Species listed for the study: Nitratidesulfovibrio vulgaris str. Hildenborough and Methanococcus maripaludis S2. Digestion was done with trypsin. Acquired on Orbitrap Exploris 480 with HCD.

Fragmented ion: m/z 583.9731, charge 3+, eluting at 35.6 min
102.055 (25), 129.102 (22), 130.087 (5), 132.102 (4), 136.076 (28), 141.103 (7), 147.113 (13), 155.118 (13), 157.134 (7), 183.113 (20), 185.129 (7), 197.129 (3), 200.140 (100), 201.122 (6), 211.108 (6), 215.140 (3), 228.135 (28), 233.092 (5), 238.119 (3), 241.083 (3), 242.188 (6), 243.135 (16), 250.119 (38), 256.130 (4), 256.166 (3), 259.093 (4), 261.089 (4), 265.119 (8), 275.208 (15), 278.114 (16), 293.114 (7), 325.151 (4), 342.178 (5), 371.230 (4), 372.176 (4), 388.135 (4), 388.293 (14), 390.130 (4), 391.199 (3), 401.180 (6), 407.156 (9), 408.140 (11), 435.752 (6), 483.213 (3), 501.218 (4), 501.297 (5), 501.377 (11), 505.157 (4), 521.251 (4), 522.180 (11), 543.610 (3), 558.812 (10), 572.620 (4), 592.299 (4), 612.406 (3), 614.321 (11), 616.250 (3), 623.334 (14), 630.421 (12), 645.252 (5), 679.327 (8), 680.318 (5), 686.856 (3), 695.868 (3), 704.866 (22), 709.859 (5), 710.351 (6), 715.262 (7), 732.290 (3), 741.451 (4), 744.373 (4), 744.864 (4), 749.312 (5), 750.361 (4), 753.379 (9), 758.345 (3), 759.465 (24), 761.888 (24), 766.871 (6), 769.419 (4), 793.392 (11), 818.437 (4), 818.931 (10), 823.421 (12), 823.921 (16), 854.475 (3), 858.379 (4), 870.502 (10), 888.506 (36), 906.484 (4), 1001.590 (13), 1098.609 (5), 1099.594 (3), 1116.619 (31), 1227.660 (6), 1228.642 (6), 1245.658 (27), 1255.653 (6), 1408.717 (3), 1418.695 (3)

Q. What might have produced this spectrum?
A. {"NLNYEDIEEEILKK": "99%"}

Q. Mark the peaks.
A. 200.140 [a2]; 250.119 [internal NY-CO]; 888.506 [y7]; 1116.619 [y9]; 228.135 [b2]; 136.076 [imm Y]; 1245.658 [y10]; 102.055 [imm E]; 759.465 [y6]; 761.888 [y12 2+]; 129.102 [y1-H2O]; 704.866 [y11 2+]; 243.135 [internal IE]; 278.114 [internal NY]; 275.208 [y2]; 623.334 [y10 2+]; 388.293 [y3]; 147.113 [y1]; 1001.590 [y8]; 630.421 [y5]; 793.392 [b13-H2O 2+]; 501.377 [y4]; 522.180 [internal NYED]; 408.140 [internal YED]; 558.812 [y9 2+]; 870.502 [y7-H2O]; 753.379 [y12-NH3 2+]; 407.156 [internal NYE]; 265.119 [internal YE-CO]; 293.114 [internal YE]; 435.752 [y7-H2O 2+]; 1227.660 [y10-H2O]; 1228.642 [y10-NH3]; 211.108 [b2-NH3]; 242.188 [internal LK]; 342.178 [b3]; 1098.609 [y9-H2O]; 130.087 [y1-NH3]; 749.312 [b6]; 501.297 [y8 2+]; 818.437 [y13 2+]; 501.218 [internal IEEE]; 372.176 [internal IEE]; 259.093 [internal EE]; 388.135 [internal EEE]; 390.130 [internal YED-H2O]; 325.151 [b3-NH3]; 741.451 [y6-H2O]; 371.230 [y6-H2O 2+]; 732.290 [b6-NH3]; 215.140 [internal IE-CO]; 1099.594 [y9-NH3]; 241.083 [internal EE-H2O]; 612.406 [y5-H2O]; 391.199 [internal LNY]; 1408.717 [y11]
Another precursor seems to contribute: LAAIEEGKKIISEAEASAESSAK (4+, m/z 583.82): 185.129 [b2]; 256.166 [b3]; 592.299 [y6]; 679.327 [y7]; 750.361 [y8]